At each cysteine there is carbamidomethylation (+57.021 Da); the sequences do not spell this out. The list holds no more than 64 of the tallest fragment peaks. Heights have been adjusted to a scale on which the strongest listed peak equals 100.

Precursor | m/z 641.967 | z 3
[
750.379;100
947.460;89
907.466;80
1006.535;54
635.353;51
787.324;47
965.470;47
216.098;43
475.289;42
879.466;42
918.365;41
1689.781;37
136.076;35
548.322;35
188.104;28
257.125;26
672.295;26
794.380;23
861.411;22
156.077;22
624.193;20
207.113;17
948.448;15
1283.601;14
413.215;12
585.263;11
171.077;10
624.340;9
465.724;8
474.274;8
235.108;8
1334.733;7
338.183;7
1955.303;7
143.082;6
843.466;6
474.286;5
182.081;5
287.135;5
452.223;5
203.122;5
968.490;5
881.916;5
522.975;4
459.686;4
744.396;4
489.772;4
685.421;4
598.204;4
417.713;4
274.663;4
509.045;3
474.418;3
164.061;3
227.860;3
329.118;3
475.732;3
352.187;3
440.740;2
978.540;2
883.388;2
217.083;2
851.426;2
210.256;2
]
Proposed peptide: YASGRTTGIVMDSGDGVTH 0.99
Modified residues: none | Elemental formula: C79H126N24O30S | Calculated mass: 1922.8792 Da | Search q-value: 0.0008
Identified fragments: 136.076 imm(Y); 156.077 y1; 207.113 y4^2; 216.098 ASG internal; 235.108 b2; 257.125 y2; 338.183 y3-H2O; 413.215 y4; 459.686 y9^2; 585.263 y6; 672.295 y7; 787.324 y8; 794.380 b8; 879.466 a9; 907.466 b9; 918.365 y9; 978.540 a10; 1006.535 b10; 1689.781 y17

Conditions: The sample derives from Homo sapiens. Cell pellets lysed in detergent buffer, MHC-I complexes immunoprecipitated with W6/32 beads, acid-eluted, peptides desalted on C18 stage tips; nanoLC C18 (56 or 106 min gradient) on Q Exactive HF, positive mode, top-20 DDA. Undigested sample; no protease applied. Acquired on Q Exactive HF.